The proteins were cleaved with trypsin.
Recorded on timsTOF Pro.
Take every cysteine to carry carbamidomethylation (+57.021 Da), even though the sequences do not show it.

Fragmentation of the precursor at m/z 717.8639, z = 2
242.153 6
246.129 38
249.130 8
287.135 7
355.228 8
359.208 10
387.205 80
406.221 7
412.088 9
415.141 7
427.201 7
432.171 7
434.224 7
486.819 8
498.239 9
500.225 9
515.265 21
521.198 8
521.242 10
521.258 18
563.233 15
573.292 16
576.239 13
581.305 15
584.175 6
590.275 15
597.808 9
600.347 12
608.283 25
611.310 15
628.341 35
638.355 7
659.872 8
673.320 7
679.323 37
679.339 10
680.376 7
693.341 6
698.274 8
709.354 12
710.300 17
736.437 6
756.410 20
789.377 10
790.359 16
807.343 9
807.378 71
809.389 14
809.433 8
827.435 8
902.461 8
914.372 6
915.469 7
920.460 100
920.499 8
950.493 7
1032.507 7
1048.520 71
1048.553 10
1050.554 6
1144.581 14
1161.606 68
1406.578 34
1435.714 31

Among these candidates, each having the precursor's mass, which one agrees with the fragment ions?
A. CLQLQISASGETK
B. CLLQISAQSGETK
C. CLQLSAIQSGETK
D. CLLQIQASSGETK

D (CLLQIQASSGETK).

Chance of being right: 99%
What each peak is: a2 246.129 | internal QAS 287.135 | a3 359.208 | b3 387.205 | y4 434.224 | b4-NH3 498.239 | b4 515.265 | y5 521.258 | y11++ 581.305 | y6-H2O 590.275 | a5 600.347 | y6 608.283 | b5-NH3 611.310 | b5 628.341 | y7 679.323 | precursor-NH3++ 709.354 | b6 756.410 | y8-H2O 789.377 | y8-NH3 790.359 | y8 807.378 | b7-H2O 809.433 | b7 827.435 | y9-H2O 902.461 | y9 920.460 | y10 1048.520 | y11-NH3 1144.581 | y11 1161.606